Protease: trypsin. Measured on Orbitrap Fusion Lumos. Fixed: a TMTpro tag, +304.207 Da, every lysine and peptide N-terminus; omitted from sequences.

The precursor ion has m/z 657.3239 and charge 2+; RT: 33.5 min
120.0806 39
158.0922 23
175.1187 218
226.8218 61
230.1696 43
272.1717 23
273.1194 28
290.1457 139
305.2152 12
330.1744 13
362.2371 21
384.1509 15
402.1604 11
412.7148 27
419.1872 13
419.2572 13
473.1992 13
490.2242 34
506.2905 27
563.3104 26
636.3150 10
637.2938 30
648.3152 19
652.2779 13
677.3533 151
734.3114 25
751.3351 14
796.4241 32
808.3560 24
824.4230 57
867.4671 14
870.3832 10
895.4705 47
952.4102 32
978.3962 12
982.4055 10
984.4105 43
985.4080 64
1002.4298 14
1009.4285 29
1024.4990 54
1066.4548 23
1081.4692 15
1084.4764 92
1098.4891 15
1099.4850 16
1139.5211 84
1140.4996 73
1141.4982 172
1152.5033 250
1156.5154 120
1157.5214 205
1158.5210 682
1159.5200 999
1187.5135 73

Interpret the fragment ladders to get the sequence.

From precursor m/z 657.3239 and charge 2+, the neutral mass comes to 1312.633 Da.

From the C-terminus, the y series, with water plus one proton (19.018) as its origin:
y1 175.1187: +156.1009 = R
y2 290.1457: +115.0270 = D
y3 419.1872: +129.0415 = E
y4 490.2242: +71.0370 = A
y5 637.2938: +147.0696 = F
y6 751.3351: +114.0413 = N
y7 808.3560: +57.0209 = G
y9 952.4102: +144.0542 = a gap (could be G + S, in either order)
Step from the last y ion to MH+: 361.23 = G with the terminal +304.21

b ladder as read from the N-terminus, with a proton (1.007) as the base:
b1 362.2371: +361.2298 = G with the terminal +304.21
b2 419.2572: +57.0201 = G
b3 506.2905: +87.0333 = S
b4 563.3104: +57.0199 = G
b5 677.3533: +114.0429 = N
b6 824.4230: +147.0697 = F
b8 1024.4990: +200.0760 = a gap (could be A + E, or C + P, in either order)
b9 1139.5211: +115.0221 = D
Last b -> MH+ - H2O (whole peptide): 156.11 = R

GGSGNFAEDR is the matched peptide, and its calculated mass is 1312.633 Da.

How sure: high
Assigned peaks: 175.1187: y1, 290.1457: y2, 419.1872: y3, 490.2242: y4, 637.2938: y5, 751.3351: y6, 808.3560: y7, 952.4102: y9, 362.2371: b1, 419.2572: b2, 506.2905: b3, 563.3104: b4, 677.3533: b5, 824.4230: b6, 1024.4990: b8, 1139.5211: b9, 158.0922: y1-NH3, 273.1194: y2-NH3, 402.1604: y3-NH3, 473.1992: y4-NH3, 734.3114: y6-NH3, 796.4241: a6, 648.3152: parent-H2O^2+, 120.0806: Imm-F, 305.2152: cleaved tag